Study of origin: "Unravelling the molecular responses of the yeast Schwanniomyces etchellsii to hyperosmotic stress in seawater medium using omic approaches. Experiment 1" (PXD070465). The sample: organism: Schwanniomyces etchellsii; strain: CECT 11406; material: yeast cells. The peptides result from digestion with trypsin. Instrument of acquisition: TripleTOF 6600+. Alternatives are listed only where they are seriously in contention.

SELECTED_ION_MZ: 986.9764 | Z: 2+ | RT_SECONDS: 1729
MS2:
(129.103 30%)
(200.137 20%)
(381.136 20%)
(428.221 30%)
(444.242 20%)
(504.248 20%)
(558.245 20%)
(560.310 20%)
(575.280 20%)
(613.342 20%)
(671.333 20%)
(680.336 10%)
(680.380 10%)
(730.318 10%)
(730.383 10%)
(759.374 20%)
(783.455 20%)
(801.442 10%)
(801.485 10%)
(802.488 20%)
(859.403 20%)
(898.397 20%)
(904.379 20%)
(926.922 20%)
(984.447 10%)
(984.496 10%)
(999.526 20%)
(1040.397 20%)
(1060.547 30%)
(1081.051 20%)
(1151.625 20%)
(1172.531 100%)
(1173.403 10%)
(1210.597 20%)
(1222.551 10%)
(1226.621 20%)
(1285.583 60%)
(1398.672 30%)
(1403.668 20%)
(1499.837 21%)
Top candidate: QVAEFILPYC(cam)NYNDVK
Confidence: strong
Mods: carbamidomethylation on C10
Monoisotopic mass: 1971.9400 Da
Error: -0.9 ppm
Share of listed intensity explained: 30%
Backbone bonds with an ion: 4 of 15
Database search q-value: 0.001
Assignments: {"1285.58": "y10", "129.10": "y1-18", "428.22": "b4", "1398.67": "y11", "200.14": "a2", "558.25": "b5-17", "575.28": "b5", "671.33": "b6-17", "783.46": "b7-18", "801.44": "b7"}